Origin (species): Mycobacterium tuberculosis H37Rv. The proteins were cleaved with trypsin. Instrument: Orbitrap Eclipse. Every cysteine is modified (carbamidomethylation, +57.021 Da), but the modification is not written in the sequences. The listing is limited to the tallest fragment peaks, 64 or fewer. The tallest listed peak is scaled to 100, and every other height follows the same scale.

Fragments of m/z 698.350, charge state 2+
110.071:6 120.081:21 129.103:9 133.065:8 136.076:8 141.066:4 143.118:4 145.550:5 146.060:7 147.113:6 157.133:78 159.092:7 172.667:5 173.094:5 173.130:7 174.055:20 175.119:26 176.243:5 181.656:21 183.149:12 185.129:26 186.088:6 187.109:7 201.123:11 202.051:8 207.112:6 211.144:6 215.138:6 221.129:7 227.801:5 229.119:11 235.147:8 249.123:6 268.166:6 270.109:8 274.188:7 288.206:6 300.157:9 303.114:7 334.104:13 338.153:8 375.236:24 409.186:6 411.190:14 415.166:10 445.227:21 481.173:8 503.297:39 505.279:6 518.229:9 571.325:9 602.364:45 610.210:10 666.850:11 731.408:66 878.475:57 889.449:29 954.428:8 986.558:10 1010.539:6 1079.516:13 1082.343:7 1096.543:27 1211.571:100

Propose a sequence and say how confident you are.
ALDW(diox)FEVQSIR
Estimated confidence: 90%

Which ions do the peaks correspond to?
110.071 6 none
120.081 21 immonium F
129.103 9 none
133.065 8 none
136.076 8 none
141.066 4 none
143.118 4 none
145.550 5 none
146.060 7 none
147.113 6 none
157.133 78 a2+
159.092 7 immonium W
172.667 5 none
173.094 5 none
173.130 7 int(SI-CO)
174.055 20 none
175.119 26 y1+
176.243 5 none
181.656 21 none
183.149 12 none
185.129 26 b2+
186.088 6 none
187.109 7 none
201.123 11 int(SI)
202.051 8 none
207.112 6 none
211.144 6 none
215.138 6 none
221.129 7 none
227.801 5 none
229.119 11 int(LD)
235.147 8 none
249.123 6 none
268.166 6 none
270.109 8 none
274.188 7 none
288.206 6 y2+
300.157 9 b3+
303.114 7 none
334.104 13 int(DW(diox))
338.153 8 none
375.236 24 y3+
409.186 6 none
411.190 14 none
415.166 10 none
445.227 21 none
481.173 8 int(DW(diox)F)
503.297 39 y4+
505.279 6 none
518.229 9 b4+
571.325 9 none
602.364 45 y5+
610.210 10 none
666.850 11 none
731.408 66 y6+
878.475 57 y7+
889.449 29 none
954.428 8 none
986.558 10 none
1010.539 6 none
1079.516 13 y8-NH3+
1082.343 7 none
1096.543 27 y8+
1211.571 100 y9+

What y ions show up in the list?
y1, y2, y3, y4, y5, y6, y7, y8 and y9.

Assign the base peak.
m/z 1211.571 is identified as y9+, representing the last 9 residues (DWFEVQSIR), charge 1+.